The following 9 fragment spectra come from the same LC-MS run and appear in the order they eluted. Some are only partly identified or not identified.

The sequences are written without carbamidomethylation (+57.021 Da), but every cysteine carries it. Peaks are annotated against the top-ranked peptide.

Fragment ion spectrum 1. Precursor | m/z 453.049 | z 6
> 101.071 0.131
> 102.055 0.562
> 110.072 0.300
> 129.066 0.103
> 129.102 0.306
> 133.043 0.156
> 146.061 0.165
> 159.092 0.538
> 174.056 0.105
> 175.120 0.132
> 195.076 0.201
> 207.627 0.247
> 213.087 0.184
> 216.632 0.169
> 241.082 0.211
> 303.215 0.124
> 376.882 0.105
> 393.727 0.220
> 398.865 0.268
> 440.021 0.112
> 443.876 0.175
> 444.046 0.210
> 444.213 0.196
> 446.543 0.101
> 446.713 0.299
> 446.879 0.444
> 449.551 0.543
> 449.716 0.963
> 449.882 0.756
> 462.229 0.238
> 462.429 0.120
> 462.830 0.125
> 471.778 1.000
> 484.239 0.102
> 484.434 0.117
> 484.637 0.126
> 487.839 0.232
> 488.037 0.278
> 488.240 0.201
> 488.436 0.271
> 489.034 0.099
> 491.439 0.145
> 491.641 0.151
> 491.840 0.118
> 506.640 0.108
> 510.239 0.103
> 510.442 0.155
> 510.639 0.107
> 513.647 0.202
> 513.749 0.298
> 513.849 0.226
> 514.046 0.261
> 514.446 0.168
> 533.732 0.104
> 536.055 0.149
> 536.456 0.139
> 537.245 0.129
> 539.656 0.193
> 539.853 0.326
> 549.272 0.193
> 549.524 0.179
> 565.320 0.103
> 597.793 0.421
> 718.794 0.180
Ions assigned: no ion series assigned
Putative peptide: unidentified

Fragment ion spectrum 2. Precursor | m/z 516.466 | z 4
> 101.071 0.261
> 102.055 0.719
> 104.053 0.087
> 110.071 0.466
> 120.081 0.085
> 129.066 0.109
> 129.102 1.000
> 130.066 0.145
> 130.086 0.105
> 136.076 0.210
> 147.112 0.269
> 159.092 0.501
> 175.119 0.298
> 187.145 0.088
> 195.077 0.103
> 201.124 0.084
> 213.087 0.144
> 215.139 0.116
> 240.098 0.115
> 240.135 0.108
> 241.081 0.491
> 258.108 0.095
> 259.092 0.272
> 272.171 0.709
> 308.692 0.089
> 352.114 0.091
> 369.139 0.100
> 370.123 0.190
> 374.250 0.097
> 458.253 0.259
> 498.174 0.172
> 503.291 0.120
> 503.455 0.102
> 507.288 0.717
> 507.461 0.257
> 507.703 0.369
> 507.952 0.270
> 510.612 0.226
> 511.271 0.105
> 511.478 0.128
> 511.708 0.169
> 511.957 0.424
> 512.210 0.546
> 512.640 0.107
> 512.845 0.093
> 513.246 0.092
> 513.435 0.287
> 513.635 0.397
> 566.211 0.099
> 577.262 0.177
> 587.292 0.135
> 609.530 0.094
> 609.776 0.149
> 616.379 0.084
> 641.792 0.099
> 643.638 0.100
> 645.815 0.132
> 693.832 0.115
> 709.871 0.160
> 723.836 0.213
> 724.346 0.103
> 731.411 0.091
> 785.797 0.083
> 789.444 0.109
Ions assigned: no ion series assigned
Putative peptide: unidentified

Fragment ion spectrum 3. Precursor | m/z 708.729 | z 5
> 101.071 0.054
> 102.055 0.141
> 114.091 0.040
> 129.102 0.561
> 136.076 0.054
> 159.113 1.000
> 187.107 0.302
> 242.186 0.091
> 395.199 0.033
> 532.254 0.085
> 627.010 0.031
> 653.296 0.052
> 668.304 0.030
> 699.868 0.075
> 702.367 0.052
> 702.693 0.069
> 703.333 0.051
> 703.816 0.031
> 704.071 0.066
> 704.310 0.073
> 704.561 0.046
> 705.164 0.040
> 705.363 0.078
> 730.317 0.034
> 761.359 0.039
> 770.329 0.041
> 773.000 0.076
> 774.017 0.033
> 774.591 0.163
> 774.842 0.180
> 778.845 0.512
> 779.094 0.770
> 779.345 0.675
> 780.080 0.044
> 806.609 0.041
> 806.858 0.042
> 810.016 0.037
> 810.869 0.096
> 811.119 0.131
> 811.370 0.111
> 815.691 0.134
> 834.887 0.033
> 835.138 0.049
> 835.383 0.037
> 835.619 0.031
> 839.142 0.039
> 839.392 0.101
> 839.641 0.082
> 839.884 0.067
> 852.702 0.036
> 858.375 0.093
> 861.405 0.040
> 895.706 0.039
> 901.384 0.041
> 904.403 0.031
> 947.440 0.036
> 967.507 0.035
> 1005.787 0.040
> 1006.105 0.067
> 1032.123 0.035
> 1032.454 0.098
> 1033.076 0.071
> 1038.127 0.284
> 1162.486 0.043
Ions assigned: no ion series assigned
Putative peptide: no confident match

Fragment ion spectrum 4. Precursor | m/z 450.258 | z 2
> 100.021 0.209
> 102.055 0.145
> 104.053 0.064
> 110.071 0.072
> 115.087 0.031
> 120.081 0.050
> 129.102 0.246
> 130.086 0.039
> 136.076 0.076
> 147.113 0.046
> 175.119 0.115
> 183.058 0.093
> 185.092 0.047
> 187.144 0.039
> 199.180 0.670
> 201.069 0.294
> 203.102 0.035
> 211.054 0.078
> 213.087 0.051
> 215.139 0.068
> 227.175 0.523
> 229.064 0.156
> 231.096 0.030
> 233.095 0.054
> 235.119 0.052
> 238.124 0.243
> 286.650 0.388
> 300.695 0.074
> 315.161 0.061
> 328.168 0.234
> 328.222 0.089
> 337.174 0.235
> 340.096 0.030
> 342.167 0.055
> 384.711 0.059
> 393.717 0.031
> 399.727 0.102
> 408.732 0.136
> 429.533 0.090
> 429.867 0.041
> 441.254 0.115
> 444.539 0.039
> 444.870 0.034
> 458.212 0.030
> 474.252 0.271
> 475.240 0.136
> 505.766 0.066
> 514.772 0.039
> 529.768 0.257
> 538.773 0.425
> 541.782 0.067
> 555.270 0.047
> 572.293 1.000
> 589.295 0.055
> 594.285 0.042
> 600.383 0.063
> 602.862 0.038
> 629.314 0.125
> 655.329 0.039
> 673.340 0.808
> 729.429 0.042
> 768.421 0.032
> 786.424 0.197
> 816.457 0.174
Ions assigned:
ion	m/z
imm. H	110.071
imm. Y	136.076
y1	175.119
int LT-28	187.144
a2	199.180
int LT	215.139
b2	227.175
int PH	235.119
y4^2	286.650
y5-18^2	328.168
b3	328.222
y5^2	337.174
y6-18^2	384.711
y6^2	393.717
parent-18^2	441.254
y3-17	458.212
y3	475.240
y4-17	555.270
y4	572.293
y5-18	655.329
y5	673.340
y6-18	768.421
y6	786.424
Putative peptide: LLTPHYR 70%

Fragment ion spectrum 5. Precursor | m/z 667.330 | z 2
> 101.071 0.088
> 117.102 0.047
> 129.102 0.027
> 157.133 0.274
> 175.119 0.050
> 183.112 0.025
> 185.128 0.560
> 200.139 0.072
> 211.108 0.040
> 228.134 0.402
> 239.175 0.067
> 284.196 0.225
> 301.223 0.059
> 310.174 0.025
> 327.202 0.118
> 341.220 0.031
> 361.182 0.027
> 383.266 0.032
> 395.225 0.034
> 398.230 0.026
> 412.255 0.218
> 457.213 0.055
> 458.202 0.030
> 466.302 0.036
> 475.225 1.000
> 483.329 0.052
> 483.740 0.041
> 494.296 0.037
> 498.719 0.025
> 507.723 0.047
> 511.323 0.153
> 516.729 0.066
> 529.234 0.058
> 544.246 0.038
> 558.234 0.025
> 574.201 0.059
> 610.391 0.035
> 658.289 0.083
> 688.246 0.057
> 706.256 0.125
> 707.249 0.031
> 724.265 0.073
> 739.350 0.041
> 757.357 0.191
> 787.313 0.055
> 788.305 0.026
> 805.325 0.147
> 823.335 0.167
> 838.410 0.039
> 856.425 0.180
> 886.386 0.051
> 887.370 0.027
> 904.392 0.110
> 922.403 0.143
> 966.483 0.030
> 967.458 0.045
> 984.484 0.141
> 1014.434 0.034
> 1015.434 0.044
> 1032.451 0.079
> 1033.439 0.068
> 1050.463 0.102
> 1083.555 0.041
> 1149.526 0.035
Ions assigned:
ion	m/z
imm. Q	101.071
y1	175.119
b2	284.196
int LQV	341.220
b3-17	395.225
b3	412.255
a4	483.329
b4-17	494.296
b4	511.323
y8-18^2	516.729
y6-18	805.325
y6	823.335
y7-18	904.392
y7	922.403
y8-18	1032.451
y8-17	1033.439
y8	1050.463
Putative peptide: K(ac)LQVEGWM(ox)ER 60%

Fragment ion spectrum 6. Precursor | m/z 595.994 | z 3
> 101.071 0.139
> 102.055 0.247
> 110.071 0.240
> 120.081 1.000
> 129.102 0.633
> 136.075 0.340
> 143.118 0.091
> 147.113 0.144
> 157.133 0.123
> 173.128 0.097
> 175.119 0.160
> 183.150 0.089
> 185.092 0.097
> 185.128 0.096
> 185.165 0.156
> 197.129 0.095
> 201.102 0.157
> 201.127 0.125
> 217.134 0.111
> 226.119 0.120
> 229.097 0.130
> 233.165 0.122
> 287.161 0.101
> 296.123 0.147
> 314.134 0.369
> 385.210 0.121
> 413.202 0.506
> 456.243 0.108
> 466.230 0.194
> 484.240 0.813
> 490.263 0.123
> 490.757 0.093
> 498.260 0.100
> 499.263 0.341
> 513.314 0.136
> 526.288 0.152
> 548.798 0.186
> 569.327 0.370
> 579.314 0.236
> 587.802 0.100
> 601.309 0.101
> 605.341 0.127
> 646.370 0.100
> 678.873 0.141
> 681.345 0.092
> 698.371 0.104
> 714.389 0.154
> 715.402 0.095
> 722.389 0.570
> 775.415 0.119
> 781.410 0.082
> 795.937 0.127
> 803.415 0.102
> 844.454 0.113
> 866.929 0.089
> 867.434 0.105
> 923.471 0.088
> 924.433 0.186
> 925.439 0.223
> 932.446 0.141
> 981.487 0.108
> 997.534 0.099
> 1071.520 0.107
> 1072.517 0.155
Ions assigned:
ion	m/z
imm. F	120.081
y1	175.119
b2-18	226.119
int DPVT	413.202
b8-18^2	490.263
b8-17^2	490.757
b8^2	499.263
b9^2	548.798
b10^2	605.341
b11^2	678.873
b12^2	722.389
Putative peptide: KDPVTNRWVIFSPAR 60%

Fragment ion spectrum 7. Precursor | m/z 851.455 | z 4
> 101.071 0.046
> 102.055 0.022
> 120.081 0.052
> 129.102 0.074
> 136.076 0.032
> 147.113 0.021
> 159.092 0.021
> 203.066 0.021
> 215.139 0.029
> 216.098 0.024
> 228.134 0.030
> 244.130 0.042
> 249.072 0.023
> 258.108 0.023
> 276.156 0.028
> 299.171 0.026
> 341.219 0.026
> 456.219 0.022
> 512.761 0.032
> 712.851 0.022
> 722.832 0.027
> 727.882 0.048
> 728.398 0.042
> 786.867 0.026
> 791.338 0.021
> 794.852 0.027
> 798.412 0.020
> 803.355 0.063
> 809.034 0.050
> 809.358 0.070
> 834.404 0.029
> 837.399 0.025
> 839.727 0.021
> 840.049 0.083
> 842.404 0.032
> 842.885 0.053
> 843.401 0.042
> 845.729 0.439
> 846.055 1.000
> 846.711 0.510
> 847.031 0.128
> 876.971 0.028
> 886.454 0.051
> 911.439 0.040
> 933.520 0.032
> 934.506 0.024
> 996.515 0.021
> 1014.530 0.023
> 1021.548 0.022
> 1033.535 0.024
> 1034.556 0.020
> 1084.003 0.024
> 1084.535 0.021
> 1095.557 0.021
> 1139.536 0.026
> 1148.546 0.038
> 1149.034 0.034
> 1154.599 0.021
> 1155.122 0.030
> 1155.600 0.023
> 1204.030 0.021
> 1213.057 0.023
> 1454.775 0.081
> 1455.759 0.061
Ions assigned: no ion series assigned
Putative peptide: no peptide assigned

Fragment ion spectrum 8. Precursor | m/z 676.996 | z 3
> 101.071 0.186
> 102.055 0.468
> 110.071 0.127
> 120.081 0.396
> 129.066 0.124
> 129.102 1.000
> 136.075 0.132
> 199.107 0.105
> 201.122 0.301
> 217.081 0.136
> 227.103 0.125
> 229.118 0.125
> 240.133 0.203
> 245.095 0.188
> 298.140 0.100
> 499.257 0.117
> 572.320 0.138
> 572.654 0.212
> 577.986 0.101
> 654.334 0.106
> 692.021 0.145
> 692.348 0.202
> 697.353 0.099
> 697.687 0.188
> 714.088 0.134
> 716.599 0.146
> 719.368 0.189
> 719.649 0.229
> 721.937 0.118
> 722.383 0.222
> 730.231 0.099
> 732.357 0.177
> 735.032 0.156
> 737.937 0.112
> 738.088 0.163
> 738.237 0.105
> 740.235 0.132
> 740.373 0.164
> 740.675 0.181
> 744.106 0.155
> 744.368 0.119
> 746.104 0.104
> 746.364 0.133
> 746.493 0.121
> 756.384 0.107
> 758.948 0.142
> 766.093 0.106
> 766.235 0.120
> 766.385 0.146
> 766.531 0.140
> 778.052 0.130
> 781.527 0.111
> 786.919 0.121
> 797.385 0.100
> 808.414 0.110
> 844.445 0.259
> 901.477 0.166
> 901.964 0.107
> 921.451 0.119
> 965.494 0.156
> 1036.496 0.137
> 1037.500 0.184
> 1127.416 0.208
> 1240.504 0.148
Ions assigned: no ion series assigned
Putative peptide: no reliable match

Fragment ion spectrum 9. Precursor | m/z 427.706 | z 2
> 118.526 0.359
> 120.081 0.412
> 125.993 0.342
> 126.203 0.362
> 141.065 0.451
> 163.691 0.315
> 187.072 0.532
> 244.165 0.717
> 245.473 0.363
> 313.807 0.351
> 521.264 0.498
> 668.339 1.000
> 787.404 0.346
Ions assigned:
ion	m/z
imm. F	120.081
b2	187.072
y2	244.165
y4	521.264
y5	668.339
Putative peptide: ADFYNPK 70%

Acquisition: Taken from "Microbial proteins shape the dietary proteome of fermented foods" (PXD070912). The sample: material: tempeh; extract: SDS lysate, S-Trap tryptic peptides. Protein digestion was performed with trypsin. Run on Orbitrap Exploris 480, fragmented with HCD.